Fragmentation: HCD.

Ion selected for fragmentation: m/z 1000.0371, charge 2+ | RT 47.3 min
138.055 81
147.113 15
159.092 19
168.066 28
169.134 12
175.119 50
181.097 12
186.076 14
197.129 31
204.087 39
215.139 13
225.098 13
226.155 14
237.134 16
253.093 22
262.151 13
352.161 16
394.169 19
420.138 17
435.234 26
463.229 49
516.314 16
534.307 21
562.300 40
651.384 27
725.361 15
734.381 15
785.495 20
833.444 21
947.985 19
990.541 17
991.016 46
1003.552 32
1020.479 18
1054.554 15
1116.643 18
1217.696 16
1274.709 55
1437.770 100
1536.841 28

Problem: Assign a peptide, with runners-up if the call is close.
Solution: PIDHVYGTLGIVGATTTQR
Confidence: very high, 99%

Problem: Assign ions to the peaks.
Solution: 175.119 -> y1; 734.381 -> y7; 833.444 -> y8; 1003.552 -> y10; 1116.643 -> y11; 1217.696 -> y12; 1274.709 -> y13; 1437.770 -> y14; 1536.841 -> y15; 463.229 -> b4; 562.300 -> b5; 725.361 -> b6; 435.234 -> a4; 534.307 -> a5; 197.129 -> internal-TL-H2O; 215.139 -> internal-TL; 225.098 -> internal-DH-CO; 237.134 -> internal-HV; 253.093 -> internal-DH; 352.161 -> internal-DHV

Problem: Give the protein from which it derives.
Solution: Periostin (POSTN, Q15063), residues 97 to 115.

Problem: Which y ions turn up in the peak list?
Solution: y1, y7, y8, y10, y11, y12, y13, y14 and y15.